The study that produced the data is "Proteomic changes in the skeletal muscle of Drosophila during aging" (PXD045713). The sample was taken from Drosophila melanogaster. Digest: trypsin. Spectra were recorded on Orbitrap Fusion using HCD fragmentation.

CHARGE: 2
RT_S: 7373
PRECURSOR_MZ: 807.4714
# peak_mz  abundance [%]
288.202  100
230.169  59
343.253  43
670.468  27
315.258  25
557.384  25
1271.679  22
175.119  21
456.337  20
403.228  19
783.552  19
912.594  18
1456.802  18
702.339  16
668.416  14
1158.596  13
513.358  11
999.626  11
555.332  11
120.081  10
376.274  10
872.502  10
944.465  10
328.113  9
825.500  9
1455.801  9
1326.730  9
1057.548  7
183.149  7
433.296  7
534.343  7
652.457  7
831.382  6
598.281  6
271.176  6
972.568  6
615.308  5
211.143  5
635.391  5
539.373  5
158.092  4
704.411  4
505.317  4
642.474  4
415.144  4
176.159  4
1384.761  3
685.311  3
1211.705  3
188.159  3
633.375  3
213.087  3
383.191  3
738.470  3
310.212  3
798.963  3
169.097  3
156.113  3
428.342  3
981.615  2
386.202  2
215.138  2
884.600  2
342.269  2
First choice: (tmt)-ILTLLESPDDLR (near certain, 99%)
Modified residues: a TMT 6/10/11-plex tag on the N-terminus; Elemental formula: C69[13C]4H125N16[15N]O23; Precursor mass error: +2.7 ppm; Bonds covered: 10 of 11; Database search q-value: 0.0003; From protein: Aminopeptidase (CG11955, Q95SR0); Organism: Drosophila melanogaster
What each peak is: 158.09 is y1-NH3, 175.12 is y1, 213.09 is internal PD, 215.14 is internal LT, 230.17 is cleaved tag, 271.18 is y2-NH3, 288.20 is y2, 315.26 is a1, 328.11 is internal PDD, 343.25 is b1, 386.20 is y3-NH3, 403.23 is y3, 415.14 is internal SPDD, 428.34 is a2, 456.34 is b2, 539.37 is b3-H2O, 557.38 is b3, 598.28 is y5-NH3, 615.31 is y5, 642.47 is a4, 652.46 is b4-H2O, 670.47 is b4, 685.31 is y6-NH3, 702.34 is y6, 783.55 is b5, 831.38 is y7, 884.60 is a6, 912.59 is b6, 944.47 is y8, 981.62 is b7-H2O, 999.63 is b7, 1057.55 is y9, 1158.60 is y10, 1211.71 is b9, 1271.68 is y11, 1326.73 is b10